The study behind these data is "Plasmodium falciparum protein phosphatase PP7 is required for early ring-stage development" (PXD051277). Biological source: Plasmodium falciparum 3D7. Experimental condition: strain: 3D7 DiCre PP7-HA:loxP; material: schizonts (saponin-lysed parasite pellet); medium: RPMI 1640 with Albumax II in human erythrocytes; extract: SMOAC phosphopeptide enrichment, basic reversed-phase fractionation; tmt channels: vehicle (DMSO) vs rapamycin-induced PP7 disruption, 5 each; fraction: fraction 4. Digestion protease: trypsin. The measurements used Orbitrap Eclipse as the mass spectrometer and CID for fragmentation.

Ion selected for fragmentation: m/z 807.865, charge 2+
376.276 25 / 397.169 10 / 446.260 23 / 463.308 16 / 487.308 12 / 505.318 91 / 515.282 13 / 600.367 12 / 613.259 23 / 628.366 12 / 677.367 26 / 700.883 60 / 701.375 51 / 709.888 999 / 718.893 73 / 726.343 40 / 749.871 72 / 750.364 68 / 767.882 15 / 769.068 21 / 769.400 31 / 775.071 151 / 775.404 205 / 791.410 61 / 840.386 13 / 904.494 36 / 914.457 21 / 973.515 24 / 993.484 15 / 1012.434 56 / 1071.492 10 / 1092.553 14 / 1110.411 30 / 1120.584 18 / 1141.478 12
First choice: (tmt)-S(ph)FS(ph)INGDEK(tmt) - very high, 99%
Modified residues: a TMT 6/10/11-plex tag on the N-terminus, phosphorylation on S1, phosphorylation on S3 and a TMT 6/10/11-plex tag on K9 | Formula: C58[13C]8H107N13[15N]2O27P2 | Calculated mass: 1613.7145 Da | Bond coverage: 7 of 8 | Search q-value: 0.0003 | Protein: Rhomboid-like protease (PF3D7_0506900, Q8I433) | Precursor neutral mass: 1613.715 Da
Interpreted peaks: 376.276 y1, 397.169 b1, 446.260 b2-H3PO4, 487.308 y2-H2O, 505.318 y2, 613.259 b3-H3PO4, 677.367 y4, 726.343 b4-H3PO4, 791.410 y5, 840.386 b5-H3PO4, 904.494 y6, 973.515 y7-H3PO4, 1012.434 b7-H3PO4, 1071.492 y7, 1110.411 b7, 1120.584 y8-H3PO4, 1141.478 b8-H3PO4